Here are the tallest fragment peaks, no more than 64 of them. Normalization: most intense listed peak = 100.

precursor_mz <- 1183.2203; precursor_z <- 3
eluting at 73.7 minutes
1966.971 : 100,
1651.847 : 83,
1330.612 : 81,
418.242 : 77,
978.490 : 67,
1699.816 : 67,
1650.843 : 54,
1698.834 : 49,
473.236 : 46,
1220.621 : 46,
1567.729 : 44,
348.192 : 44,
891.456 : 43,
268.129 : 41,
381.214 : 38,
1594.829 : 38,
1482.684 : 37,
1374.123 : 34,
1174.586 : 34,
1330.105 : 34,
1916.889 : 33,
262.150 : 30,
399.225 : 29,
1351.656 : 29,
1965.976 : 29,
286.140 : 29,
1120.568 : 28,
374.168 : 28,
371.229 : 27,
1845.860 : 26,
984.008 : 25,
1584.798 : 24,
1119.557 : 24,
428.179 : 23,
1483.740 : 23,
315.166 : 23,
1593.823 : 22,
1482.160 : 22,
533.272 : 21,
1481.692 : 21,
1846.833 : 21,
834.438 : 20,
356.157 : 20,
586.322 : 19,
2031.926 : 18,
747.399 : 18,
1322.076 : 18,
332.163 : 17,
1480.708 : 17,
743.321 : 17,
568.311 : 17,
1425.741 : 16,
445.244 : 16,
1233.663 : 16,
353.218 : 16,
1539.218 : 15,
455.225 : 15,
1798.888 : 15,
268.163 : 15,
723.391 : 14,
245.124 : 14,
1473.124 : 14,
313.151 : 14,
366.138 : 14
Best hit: ASSQVLSESPSQDSLDAFMSEMK[GG]SGSTLDGVSR (0.90)
PTMs: a diglycine remnant of ubiquitin on K23
Bond coverage: 18 of 32
From protein: Kanadaptin (SLC4A1AP, Q9BWU0)
Precursor neutral mass: 3546.639 Da
Fragment assignments:
| m/z | ion |
|---|---|
| 245.12 | y2-NH3 |
| 262.15 | y2 |
| 286.14 | internal-LDG |
| 313.15 | internal-PSQ |
| 315.17 | y6-NH3²⁺ |
| 356.16 | b4-H2O |
| 374.17 | b4 |
| 418.24 | y4 |
| 428.18 | internal-PSQD |
| 445.24 | a5 |
| 455.23 | b5-H2O |
| 473.24 | b5 |
| 533.27 | y5 |
| 568.31 | b6-H2O |
| 586.32 | b6 |
| 747.40 | y7 |
| 834.44 | y8 |
| 891.46 | y9 |
| 978.49 | y10 |
| 1220.62 | y11 |
| 1330.11 | y24²⁺ |
| 1330.61 | y24²⁺ isotope |
| 1351.66 | y12 |
| 1473.12 | y27-NH3²⁺ |
| 1480.71 | y13 |
| 1567.73 | y14 |
| 1845.86 | y16 |
| 1916.89 | y17 |
| 2031.93 | y18 |

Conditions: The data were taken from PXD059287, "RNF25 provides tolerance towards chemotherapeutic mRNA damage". Source organism: Homo sapiens. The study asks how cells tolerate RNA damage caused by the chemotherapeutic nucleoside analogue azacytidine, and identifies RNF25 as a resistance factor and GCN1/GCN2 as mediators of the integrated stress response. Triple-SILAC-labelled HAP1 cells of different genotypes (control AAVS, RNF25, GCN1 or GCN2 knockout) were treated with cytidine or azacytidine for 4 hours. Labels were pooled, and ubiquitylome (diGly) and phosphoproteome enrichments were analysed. Conditions of this sample: strain: HAP1; material: cells; dose: 5 µM; time: 4 hours; extract: diGly (ubiquitin remnant) peptide enrichment. Proteolysis: trypsin. Fragmentation was carried out by HCD, with Q Exactive Plus as the instrument.